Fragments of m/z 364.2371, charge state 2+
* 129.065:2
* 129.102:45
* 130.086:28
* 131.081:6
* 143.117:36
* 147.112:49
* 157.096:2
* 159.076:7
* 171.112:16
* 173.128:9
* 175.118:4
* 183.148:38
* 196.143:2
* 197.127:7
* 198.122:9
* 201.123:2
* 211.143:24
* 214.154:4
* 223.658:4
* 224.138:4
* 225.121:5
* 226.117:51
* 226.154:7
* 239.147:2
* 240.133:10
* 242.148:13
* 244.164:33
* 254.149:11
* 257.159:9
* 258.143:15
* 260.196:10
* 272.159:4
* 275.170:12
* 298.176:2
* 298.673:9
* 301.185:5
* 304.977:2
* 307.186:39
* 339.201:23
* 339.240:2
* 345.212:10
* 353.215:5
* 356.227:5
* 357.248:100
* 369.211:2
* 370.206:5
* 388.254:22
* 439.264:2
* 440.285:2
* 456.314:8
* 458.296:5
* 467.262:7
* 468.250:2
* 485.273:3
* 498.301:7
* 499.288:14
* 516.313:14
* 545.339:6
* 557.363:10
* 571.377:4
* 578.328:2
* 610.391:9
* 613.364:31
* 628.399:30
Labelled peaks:
147.112 y_1 +K
260.196 y_2 +I
357.248 y_3 +P
456.314 y_4 +V
557.363 y_5 +T
628.399 y_6 +A
171.112 b_2 +VA
272.159 b_3 +T
129.102 y_1-H2O
130.086 y_1-NH3
339.240 y_3-H2O
610.391 y_6-H2O
254.149 b_3-H2O
353.215 b_4-H2O
143.117 a_2
244.164 a_3
173.128 int TV-CO
183.148 int PI-CO
197.127 int VP
201.123 int TV
211.143 int PI
298.176 int TVP
369.211 int ATVP
Likeliest peptide: VATVPIK
Confidence: 0.99
Formula: C34H62N8O9 | Mass error: -5.9 ppm | Intensity explained: 55% | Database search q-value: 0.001 | Protein's organism: Mus musculus | Neutral mass: 726.460 Da | Order taken from the database: none

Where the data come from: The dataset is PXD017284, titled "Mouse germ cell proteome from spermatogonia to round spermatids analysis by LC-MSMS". The sample under study is from Mus musculus. Experimental condition: material: male germ cells; fraction: fraction 3. For digestion, trypsin was used. The peptide ions were fragmented by HCD; the mass spectrometer was Q Exactive HF.